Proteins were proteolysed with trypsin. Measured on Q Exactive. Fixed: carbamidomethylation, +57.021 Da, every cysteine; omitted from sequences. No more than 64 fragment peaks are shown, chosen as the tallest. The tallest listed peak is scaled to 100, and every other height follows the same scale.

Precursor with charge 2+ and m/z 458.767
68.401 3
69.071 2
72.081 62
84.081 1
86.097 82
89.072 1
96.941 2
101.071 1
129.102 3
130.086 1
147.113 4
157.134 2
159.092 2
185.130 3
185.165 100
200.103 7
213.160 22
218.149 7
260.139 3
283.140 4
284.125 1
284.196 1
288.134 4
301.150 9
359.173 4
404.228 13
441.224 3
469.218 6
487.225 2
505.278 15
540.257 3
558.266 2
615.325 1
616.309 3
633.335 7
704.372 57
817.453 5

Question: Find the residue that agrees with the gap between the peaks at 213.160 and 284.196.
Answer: The gap is 71.036, which matches alanine (A), residue mass 71.037.

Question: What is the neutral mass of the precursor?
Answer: Taking the proton mass 1.00728 off the m/z and then multiplying by 2 gives 915.519 Da.

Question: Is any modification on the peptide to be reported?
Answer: No reportable modification.

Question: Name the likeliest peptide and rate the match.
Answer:
- VIAQTWAK (99%)

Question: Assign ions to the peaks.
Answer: 72.081 (Imm-V); 84.081 (Imm-K-17); 86.097 (Imm-L/I); 101.071 (Imm-Q); 129.102 (y1-18); 130.086 (y1-17); 147.113 (y1); 157.134 (internal IA-28); 159.092 (Imm-W); 185.130 (internal IA); 185.165 (a2); 200.103 (internal AQ); 213.160 (b2); 218.149 (y2); 260.139 (internal TW-28); 283.140 (internal AQT-18); 284.196 (b3); 288.134 (internal TW); 301.150 (internal AQT); 359.173 (internal TWA); 404.228 (y3); 505.278 (y4); 615.325 (y5-18); 616.309 (y5-17); 633.335 (y5); 704.372 (y6); 817.453 (y7)

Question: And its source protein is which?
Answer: Protein smoothened (smo, P91682), residues 586 to 593.